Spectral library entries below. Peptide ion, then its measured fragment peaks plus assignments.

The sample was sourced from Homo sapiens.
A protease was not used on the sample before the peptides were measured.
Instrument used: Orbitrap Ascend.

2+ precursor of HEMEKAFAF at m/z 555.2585
[110.071,18] (immonium H)
[120.081,38] (immonium F)
[129.102,4]
[136.062,3]
[136.076,4]
[166.086,13] (y1)
[173.129,2]
[191.118,12]
[215.139,3]
[217.134,4]
[219.113,6] (y2-H2O)
[221.103,2]
[223.108,3]
[231.098,2]
[237.124,8] (y2)
[239.114,6] (a2)
[249.099,7] (b2-H2O)
[267.109,17] (b2)
[358.129,3]
[380.140,5] (b3-H2O)
[385.187,4]
[398.150,2] (b3)
[400.636,4]
[414.690,3]
[427.071,2]
[442.211,2]
[450.207,5]
[460.223,3] (MEKA internal)
[472.210,2]
[472.718,6] (b8++)
[503.690,2]
[527.191,6] (b4)
[544.217,6]
[546.738,2]
[571.255,3]
[607.290,2]
[638.271,2]
[655.288,6] (b5)
[678.328,4]
[708.317,29] (b6-H2O)
[726.326,21] (b6)
[736.337,3]
[778.329,4]
[782.254,7]
[796.340,3]
[797.355,13]
[806.331,2]
[807.364,3]
[843.308,5]
[843.409,12] (y7)
[845.396,19] (a7)
[864.372,4]
[865.365,3]
[866.446,5]
[873.394,21] (b7)
[916.435,37]
[943.416,4]
[945.406,2]
[954.451,2]
[961.425,28]
[972.449,6] (y8)
[989.334,4]
[1007.357,10]
[1109.509,100] (precursor)
Assignment confidence: very strong